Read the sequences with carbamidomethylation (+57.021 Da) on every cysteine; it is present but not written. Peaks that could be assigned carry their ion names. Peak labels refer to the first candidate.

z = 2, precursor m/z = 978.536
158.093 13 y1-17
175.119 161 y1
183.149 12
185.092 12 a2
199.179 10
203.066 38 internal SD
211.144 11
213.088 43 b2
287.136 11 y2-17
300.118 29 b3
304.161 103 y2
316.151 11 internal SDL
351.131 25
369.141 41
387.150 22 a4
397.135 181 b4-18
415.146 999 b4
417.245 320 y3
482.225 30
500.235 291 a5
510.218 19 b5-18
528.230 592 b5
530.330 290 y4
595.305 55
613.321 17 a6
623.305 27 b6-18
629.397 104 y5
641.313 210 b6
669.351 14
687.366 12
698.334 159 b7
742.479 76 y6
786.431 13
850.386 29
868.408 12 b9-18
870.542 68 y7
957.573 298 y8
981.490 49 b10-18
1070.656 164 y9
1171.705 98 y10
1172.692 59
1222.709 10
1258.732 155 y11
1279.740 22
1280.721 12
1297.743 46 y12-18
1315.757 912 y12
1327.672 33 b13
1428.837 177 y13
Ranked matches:
1) (pyro)-QTSDLIGSTLSQLVILER: 99%
Calculated mass: 1955.0575 Da
Explained intensity: 94%
Bonds covered: 16 of 17
Precursor neutral mass: 1955.057 Da
Order not fixed by the main ion series: Q1-T2

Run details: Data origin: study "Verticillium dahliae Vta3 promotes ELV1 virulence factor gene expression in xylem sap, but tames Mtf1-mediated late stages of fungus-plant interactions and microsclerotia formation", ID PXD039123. organism=Verticillium dahliae JR2. The study examines how the transcription factor Vta3 of the tomato wilt fungus Verticillium dahliae controls virulence genes and the regulator Mtf1. For proteomics, GFP-Trap pull-downs from the wild type, a free-GFP strain and a Vta3-GFP strain tested whether Mtf1 co-purifies with Vta3. Experimental condition: strain: JR2; material: mycelium; medium: potato dextrose medium; time: 5 days growth; extract: GFP-Trap pull-down eluate. The enzyme used for digestion was trypsin. Analysis was carried out on Q Exactive HF. Fragment m/z values are singly charged equivalents where a charge could be assigned, and as recorded otherwise.